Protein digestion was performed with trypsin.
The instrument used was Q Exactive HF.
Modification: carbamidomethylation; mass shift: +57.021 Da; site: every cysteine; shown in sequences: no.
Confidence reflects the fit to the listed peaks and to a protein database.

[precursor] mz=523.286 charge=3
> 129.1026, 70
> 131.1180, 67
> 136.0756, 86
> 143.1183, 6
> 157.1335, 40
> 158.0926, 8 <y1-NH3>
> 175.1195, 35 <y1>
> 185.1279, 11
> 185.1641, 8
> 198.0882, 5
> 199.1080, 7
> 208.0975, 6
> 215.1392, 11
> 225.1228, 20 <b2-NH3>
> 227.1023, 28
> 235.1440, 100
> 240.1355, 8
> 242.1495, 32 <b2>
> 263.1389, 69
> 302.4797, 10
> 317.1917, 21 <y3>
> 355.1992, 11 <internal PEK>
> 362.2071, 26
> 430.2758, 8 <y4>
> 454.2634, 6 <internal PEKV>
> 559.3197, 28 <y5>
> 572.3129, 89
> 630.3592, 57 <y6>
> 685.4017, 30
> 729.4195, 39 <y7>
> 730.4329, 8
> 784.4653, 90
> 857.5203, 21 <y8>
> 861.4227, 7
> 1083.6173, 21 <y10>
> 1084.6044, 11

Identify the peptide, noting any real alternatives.
LQQDPEKVAELAAR
Confidence: 0.99
Probably co-isolated: YVVLPQATR (2+), giving 263.1389: b2 | 362.2071: b3 | 572.3129: y5 | 685.4017: y6 | 784.4653: y7